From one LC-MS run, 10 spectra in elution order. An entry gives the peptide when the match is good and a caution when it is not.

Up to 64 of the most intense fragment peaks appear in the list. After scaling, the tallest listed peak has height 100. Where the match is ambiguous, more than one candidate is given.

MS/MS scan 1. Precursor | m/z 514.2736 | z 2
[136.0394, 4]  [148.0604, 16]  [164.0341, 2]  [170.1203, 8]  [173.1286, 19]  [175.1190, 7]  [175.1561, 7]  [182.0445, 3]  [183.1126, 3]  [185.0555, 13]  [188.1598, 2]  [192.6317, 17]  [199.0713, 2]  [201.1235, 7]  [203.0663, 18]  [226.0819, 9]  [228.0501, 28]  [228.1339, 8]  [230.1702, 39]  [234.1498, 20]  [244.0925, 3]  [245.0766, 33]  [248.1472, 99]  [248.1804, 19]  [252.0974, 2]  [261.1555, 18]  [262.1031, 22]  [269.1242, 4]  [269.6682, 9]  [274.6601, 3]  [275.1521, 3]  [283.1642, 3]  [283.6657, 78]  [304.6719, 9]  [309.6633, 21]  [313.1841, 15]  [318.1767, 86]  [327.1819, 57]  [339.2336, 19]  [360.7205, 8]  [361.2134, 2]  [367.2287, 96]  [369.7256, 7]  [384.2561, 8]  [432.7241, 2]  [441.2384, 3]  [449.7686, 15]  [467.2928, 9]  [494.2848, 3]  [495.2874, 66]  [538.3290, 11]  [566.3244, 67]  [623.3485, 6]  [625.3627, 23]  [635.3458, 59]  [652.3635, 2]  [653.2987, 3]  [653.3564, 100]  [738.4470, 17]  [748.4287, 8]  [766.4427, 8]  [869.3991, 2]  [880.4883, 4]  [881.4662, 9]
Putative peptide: (+229.16)-HQASINE
Confidence in the match: very strong
Cleavages seen: 6 of 6; Precursor neutral mass: 1026.533 Da
Fragment matches:
y1: 148.0604
y2: 262.1031
b1: 367.2287
b2: 495.2874
b3: 566.3244
b4: 653.3564
b4++: 327.1819
b5: 766.4427
b6: 880.4883
y2-H2O: 244.0925
y2-NH3: 245.0766
b4-H2O: 635.3458
b4-H2O++: 318.1767
b5-H2O: 748.4287
a1: 339.2336
a2: 467.2928
a3: 538.3290
a4: 625.3627
a5: 738.4470
int. SI-CO: 173.1286
int. SI-H2O: 183.1126
int. SI: 201.1235
int. IN: 228.1339
intact tag: 230.1702

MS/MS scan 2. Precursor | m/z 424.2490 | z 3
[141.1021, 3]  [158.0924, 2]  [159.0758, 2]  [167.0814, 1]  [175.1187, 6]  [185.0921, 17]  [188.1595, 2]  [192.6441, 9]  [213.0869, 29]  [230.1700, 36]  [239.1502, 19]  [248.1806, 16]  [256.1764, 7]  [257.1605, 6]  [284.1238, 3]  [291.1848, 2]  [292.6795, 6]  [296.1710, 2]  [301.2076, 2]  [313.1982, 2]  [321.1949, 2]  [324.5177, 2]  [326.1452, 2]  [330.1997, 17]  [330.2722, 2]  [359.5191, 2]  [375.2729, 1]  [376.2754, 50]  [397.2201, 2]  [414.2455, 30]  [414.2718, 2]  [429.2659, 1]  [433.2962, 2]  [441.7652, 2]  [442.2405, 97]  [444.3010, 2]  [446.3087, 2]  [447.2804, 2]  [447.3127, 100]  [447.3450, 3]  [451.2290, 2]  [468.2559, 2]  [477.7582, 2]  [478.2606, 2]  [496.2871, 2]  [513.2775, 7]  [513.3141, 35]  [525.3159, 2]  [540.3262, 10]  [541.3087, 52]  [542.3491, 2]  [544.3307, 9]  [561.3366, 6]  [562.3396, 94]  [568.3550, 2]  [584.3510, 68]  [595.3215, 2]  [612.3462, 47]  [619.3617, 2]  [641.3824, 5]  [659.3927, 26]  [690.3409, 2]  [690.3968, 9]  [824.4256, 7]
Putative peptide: VRGEVAPDAK(+229.16)
Confidence in the match: very strong
Cleavages seen: 8 of 9; Precursor neutral mass: 1269.725 Da
Fragment matches:
y1: 376.2754
y2: 447.3127
y3: 562.3396
y4: 659.3927
y4++: 330.1997
b2: 256.1764
b3: 313.1982
b4: 442.2405
b5: 541.3087
b6: 612.3462
b8: 824.4256
y3-H2O: 544.3307
y4-H2O: 641.3824
y4-H2O++: 321.1949
b2-NH3: 239.1502
b3-NH3: 296.1710
b6-NH3: 595.3215
a4: 414.2455
a5: 513.3141
a6: 584.3510
int. PD-CO: 185.0921
int. PD: 213.0869
int. APD: 284.1238
intact tag: 230.1700

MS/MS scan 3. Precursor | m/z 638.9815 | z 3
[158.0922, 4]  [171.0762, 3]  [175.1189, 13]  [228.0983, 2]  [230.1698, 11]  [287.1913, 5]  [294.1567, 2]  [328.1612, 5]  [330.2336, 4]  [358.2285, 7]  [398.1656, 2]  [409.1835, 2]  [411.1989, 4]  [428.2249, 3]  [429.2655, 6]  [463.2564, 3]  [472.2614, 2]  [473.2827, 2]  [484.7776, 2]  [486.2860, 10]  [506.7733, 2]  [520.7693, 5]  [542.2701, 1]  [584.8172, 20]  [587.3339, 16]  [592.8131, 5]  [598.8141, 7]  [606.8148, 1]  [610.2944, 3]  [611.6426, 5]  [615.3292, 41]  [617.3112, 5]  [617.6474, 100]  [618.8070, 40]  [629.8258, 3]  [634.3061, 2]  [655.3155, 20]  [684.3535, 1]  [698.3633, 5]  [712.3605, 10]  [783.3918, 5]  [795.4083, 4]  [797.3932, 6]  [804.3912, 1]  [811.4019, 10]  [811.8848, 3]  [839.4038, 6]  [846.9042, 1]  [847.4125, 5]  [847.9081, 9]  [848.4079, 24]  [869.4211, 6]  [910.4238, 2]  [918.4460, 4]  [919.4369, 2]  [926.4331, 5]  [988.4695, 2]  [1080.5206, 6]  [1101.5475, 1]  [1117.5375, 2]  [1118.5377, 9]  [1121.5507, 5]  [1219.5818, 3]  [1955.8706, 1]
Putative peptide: (+229.16)-GAAGEPGRDGVP(+15.99)GGP(+15.99)GM(+15.99)R
Confidence in the match: moderate
Precursor neutral mass: 1913.923 Da
Fragment matches:
y1: 175.1189
b1: 287.1913
b2: 358.2285
b3: 429.2655
b4: 486.2860
b5: 615.3292
b8++: 463.2564
b9++: 520.7693
b11++: 598.8141
b14++: 712.3605
b16++: 797.3932
y1-NH3: 158.0922
y4-CH4SO: 428.2249
y6-CH4SO: 542.2701
y7-CH4SO: 655.3155
y9-CH4SO: 811.4019
y10-CH4SO: 926.4331
b10-NH3: 1080.5206
a2: 330.2336
a5: 587.3339
precursor-CH4SO+++: 617.6474
int. P(+15.99)GG: 228.0983
int. P(+15.99)GGP(+15.99)G: 398.1656
intact tag: 230.1698

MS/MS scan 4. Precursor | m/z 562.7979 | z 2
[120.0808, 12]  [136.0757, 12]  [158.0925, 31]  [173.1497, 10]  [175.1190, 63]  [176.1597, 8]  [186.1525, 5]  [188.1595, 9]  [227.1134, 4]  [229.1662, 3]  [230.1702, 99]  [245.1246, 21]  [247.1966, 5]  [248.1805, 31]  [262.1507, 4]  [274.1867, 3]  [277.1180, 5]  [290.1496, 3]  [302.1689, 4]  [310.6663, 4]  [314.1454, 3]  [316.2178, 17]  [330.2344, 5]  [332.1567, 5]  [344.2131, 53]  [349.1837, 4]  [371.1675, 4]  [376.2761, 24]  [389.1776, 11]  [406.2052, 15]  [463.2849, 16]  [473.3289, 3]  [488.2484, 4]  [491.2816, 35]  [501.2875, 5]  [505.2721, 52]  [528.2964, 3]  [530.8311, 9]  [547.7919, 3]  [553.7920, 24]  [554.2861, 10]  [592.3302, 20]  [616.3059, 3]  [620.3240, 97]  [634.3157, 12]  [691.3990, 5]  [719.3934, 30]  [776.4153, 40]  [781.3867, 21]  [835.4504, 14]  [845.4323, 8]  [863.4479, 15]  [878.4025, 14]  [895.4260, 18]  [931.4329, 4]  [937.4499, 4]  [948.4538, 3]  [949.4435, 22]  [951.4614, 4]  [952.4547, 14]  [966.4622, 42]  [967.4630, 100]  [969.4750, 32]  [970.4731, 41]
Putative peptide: (+229.16)-NFEVGSSR
Confidence in the match: very strong
Cleavages seen: 7 of 7; Precursor neutral mass: 1123.581 Da
Fragment matches:
y1: 175.1190
y2: 262.1507
y3: 349.1837
y4: 406.2052
y5: 505.2721
y6: 634.3157
y7: 781.3867
b1: 344.2131
b2: 491.2816
b3: 620.3240
b4: 719.3934
b5: 776.4153
b6: 863.4479
y1-NH3: 158.0925
y2-NH3: 245.1246
y3-NH3: 332.1567
y4-NH3: 389.1776
y5-NH3: 488.2484
y6-H2O: 616.3059
b6-H2O: 845.4323
a1: 316.2178
a2: 463.2849
a3: 592.3302
a4: 691.3990
a6: 835.4504
precursor-H2O++: 553.7920
precursor-NH3++: 554.2861
int. FE: 277.1180
immonium F: 120.0808
intact tag: 230.1702

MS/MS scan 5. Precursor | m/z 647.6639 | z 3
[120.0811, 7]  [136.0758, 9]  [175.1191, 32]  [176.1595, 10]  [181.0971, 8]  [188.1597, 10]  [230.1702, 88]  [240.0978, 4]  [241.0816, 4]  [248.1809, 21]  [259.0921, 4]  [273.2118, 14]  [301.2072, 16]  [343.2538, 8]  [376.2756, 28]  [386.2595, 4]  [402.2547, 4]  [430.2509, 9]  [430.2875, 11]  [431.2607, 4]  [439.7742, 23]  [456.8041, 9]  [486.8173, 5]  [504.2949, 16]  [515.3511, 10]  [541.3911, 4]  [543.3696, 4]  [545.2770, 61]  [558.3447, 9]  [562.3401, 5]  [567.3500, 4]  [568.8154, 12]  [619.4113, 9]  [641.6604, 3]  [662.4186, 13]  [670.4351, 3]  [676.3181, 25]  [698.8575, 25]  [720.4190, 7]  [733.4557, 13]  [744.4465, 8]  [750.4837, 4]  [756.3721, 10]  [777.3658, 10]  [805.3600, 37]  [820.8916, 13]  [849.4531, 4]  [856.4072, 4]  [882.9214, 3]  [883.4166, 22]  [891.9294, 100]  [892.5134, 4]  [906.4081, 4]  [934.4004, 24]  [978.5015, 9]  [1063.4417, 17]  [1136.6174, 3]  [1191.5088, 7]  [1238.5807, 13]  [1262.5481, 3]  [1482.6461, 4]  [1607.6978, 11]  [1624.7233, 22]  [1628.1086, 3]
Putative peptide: (+229.16)-AEDMEEEQAFK(+229.16)R
Confidence in the match: very strong
Cleavages seen: 10 of 11; Precursor neutral mass: 1939.970 Da
Fragment matches:
y1: 175.1191
y4: 750.4837
y5++: 439.7742
y6++: 504.2949
y7: 1136.6174
y7++: 568.8154
y9++: 698.8575
y10++: 756.3721
y11++: 820.8916
b1: 301.2072
b2: 430.2509
b3: 545.2770
b4: 676.3181
b5: 805.3600
b6: 934.4004
b7: 1063.4417
b8: 1191.5088
b9: 1262.5481
y2-NH3: 515.3511
y3-NH3: 662.4186
y4-NH3: 733.4557
y5-NH3++: 431.2607
a1: 273.2118
a2: 402.2547
a5: 777.3658
a6: 906.4081
precursor-H2O+++: 641.6604
int. EE-H2O: 241.0816
int. EE: 259.0921
immonium F: 120.0811
intact tag: 230.1702

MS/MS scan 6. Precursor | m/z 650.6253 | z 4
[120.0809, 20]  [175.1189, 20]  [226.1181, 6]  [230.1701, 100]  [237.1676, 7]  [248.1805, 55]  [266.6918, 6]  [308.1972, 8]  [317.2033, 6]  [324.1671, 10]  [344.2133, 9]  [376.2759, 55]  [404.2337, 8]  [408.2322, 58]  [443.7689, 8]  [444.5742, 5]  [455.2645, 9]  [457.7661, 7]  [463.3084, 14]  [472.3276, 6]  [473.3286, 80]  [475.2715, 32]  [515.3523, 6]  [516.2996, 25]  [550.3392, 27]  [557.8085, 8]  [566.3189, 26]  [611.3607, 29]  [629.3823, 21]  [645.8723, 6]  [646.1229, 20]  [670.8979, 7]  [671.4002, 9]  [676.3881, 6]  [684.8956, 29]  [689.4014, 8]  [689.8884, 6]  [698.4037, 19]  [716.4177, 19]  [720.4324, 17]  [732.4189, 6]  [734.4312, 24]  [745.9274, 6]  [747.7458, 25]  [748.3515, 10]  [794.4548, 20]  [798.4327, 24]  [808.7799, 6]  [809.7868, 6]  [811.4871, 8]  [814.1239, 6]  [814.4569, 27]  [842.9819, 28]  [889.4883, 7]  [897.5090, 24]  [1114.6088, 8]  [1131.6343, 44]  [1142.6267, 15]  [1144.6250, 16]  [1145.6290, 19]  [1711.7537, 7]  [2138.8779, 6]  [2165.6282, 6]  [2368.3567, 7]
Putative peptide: (+229.16)-SSAPSRVPPLFVPQGTSERK(+229.16) isolated at M+1
Confidence in the match: very strong
Cleavages seen: 13 of 19; Precursor neutral mass: 2598.472 Da (M+1 peak)
Fragment matches:
y1: 376.2759
y2++: 266.6918
y8: 1131.6343
y8++: 566.3189
y11++: 745.9274
y12++: 794.4548
y13++: 842.9819
y16+++: 676.3881
y18+++: 732.4189
b1: 317.2033
b2: 404.2337
b3: 475.2715
b6++: 408.2322
b7++: 457.7661
b10++: 611.3607
b11++: 684.8956
b12++: 734.4312
y2-NH3: 515.3523
y6-NH3: 889.4883
y8-NH3: 1114.6088
y8-NH3++: 557.8085
b6-NH3: 798.4327
precursor-H2O++++: 645.8723
precursor-NH3++++: 646.1229
int. PQ: 226.1181
int. PPL: 308.1972
int. PPLF: 455.2645
immonium F: 120.0809
intact tag: 230.1701

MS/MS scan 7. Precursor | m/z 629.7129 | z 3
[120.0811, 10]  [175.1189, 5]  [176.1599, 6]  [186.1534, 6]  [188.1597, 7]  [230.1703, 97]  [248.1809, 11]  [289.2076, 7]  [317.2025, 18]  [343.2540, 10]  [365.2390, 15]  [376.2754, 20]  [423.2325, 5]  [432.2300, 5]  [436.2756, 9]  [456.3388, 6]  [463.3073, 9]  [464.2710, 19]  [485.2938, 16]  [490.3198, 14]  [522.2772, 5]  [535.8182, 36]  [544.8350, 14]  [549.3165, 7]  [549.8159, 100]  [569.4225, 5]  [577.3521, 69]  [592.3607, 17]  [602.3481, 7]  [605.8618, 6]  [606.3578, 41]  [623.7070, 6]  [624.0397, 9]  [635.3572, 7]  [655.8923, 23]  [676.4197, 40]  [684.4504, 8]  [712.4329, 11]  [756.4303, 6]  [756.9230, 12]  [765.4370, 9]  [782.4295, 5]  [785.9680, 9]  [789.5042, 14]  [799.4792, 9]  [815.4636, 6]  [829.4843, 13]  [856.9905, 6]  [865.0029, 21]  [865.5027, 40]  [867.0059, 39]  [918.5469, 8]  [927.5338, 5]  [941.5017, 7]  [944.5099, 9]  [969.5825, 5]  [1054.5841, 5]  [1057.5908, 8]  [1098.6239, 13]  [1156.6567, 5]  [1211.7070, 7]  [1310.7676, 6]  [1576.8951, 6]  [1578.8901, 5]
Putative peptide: (+229.16)-LLIDDQLLRN(+0.98)SK(+229.16)
Confidence in the match: weak
Close rivals: (+229.16)-LLIDDQ(+0.98)LLRNSK(+229.16) [very weak]
Precursor neutral mass: 1886.117 Da
Fragment matches (first sequence):
y1: 376.2754
y2: 463.3073
y7++: 544.8350
y8++: 602.3481
b1: 343.2540
b2: 456.3388
b3: 569.4225
b4: 684.4504
b5: 799.4792
b6: 927.5338
b11++: 756.4303
precursor-H2O+++: 623.7070
precursor-NH3+++: 624.0397
intact tag: 230.1703

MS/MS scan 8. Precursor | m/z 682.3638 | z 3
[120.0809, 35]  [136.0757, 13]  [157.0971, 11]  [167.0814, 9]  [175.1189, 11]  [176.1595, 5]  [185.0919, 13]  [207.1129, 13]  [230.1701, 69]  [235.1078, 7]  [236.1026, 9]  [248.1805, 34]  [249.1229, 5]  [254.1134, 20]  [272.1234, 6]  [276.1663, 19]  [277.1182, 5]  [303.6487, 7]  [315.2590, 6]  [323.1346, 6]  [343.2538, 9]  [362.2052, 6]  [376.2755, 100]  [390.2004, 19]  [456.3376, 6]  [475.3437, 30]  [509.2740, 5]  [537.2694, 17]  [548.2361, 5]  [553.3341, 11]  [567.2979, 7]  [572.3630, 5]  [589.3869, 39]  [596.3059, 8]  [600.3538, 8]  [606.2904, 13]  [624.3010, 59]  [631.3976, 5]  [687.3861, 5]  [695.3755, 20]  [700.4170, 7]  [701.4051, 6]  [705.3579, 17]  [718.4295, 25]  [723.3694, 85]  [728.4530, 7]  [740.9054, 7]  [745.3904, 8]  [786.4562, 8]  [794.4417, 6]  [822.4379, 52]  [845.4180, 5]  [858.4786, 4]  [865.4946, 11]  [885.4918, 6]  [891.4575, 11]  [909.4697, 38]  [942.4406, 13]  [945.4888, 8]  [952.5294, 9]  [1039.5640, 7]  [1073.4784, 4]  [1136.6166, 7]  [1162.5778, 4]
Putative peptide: (+229.16)-C(+57.02)FSVVSPSSFENVK(+229.16)
Confidence in the match: very strong
Cleavages seen: 13 of 13; Precursor neutral mass: 2044.070 Da
Fragment matches:
y1: 376.2755
y2: 475.3437
y3: 589.3869
y4: 718.4295
y5: 865.4946
y6: 952.5294
y7: 1039.5640
y8: 1136.6166
b1: 390.2004
b2: 537.2694
b3: 624.3010
b4: 723.3694
b5: 822.4379
b6: 909.4697
y3-NH3: 572.3630
y4-H2O: 700.4170
y4-NH3: 701.4051
b3-H2O: 606.2904
b4-H2O: 705.3579
b6-H2O: 891.4575
b9-H2O: 1162.5778
a1: 362.2052
a2: 509.2740
a3: 596.3059
a4: 695.3755
a5: 794.4417
int. SP-CO: 157.0971
int. SP-H2O: 167.0814
int. SP: 185.0919
int. FS-CO: 207.1129
int. FS: 235.1078
int. FE-CO: 249.1229
int. SPS-H2O: 254.1134
int. SPS: 272.1234
int. FE: 277.1182
int. PSSFE: 548.2361
immonium F: 120.0809
intact tag: 230.1701

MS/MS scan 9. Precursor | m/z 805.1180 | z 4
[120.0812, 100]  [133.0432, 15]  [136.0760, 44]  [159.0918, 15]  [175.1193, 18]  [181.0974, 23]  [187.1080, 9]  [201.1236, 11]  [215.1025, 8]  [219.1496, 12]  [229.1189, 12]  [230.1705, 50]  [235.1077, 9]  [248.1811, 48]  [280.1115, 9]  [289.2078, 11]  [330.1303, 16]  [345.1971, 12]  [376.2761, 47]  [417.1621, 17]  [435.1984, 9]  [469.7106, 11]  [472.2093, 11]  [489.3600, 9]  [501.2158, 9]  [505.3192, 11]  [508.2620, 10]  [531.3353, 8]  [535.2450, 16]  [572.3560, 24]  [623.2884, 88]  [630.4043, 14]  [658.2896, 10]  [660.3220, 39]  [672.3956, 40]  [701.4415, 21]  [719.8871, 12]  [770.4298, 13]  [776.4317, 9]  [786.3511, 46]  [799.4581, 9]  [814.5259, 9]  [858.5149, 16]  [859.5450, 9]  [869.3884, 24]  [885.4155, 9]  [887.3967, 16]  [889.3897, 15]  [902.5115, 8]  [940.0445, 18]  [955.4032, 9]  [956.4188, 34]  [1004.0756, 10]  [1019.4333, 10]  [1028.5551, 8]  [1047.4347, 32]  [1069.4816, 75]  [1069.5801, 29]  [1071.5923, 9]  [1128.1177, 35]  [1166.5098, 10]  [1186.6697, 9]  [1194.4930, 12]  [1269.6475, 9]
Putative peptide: (+229.16)-DYDYTC(+57.02)FVFSDVDLIPM(+15.99)NDHNAYR isolated at M+2
Confidence in the match: strong
Cleavages seen: 10 of 23; Precursor neutral mass: 3216.443 Da (M+2 peak)
Fragment matches:
y1: 175.1193
y5: 660.3220
y7: 889.3897
b1: 345.1971
b2: 508.2620
b3: 623.2884
b4: 786.3511
b5: 887.3967
b6: 1047.4347
b7: 1194.4930
y9-CH4SO: 1069.4816
b5-H2O: 869.3884
a6: 1019.4333
a7: 1166.5098
int. DVD: 330.1303
int. SDVD: 417.1621
immonium F: 120.0812
immonium C(cam): 133.0432
immonium Y: 136.0760
intact tag: 230.1705

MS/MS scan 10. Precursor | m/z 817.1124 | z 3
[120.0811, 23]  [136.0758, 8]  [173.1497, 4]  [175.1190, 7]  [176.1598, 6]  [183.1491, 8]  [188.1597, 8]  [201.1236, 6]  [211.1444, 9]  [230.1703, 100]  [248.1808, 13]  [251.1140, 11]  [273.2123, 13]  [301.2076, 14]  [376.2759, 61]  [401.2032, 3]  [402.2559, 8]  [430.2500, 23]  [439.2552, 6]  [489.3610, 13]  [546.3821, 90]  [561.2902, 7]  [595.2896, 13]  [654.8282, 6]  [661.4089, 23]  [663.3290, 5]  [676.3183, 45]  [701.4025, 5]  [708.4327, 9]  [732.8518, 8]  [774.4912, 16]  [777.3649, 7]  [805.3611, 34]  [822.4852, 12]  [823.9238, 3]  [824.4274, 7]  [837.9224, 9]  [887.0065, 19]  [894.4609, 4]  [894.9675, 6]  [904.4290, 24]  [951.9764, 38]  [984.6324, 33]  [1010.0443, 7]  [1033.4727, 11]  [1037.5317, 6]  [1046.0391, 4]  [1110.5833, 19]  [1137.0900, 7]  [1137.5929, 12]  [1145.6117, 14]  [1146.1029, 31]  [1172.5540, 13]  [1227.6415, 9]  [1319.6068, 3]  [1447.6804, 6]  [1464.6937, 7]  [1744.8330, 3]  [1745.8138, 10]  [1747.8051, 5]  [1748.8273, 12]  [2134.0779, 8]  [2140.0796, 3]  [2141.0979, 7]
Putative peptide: (+229.16)-AEMDEVERFQPLLDGLK(+229.16) isolated at M+1
Confidence in the match: very strong
Cleavages seen: 14 of 16; Precursor neutral mass: 2448.315 Da (M+1 peak)
Fragment matches:
y1: 376.2759
y2: 489.3610
y3: 546.3821
y4: 661.4089
y5: 774.4912
y7: 984.6324
y10++: 708.4327
y12++: 822.4852
y13++: 887.0065
y15++: 1010.0443
b1: 301.2076
b2: 430.2500
b3: 561.2902
b4: 676.3183
b5: 805.3611
b6: 904.4290
b7: 1033.4727
b8++: 595.2896
b10: 1464.6937
b10++: 732.8518
b12++: 837.9224
b13++: 894.4609
b14++: 951.9764
b8-NH3: 1172.5540
b9-NH3: 1319.6068
b10-NH3: 1447.6804
a1: 273.2123
a2: 402.2559
a5: 777.3649
int. PL-CO: 183.1491
int. PL: 211.1444
int. PLLD: 439.2552
immonium F: 120.0811
intact tag: 230.1703
b13++ isotope: 894.9675

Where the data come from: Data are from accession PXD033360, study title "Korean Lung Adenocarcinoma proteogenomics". This sample is of Homo sapiens origin. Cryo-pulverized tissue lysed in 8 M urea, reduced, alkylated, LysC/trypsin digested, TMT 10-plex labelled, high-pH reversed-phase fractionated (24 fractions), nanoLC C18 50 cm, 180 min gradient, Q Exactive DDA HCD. Conditions of this sample: material: lung tissue; clinical group: never-smoker lung adenocarcinoma without EGFR or ALK alteration; extract: tryptic peptides, high-pH reversed-phase fraction, global proteome; fraction: 11. Digestion protease: trypsin. Acquired on Q Exactive with HCD.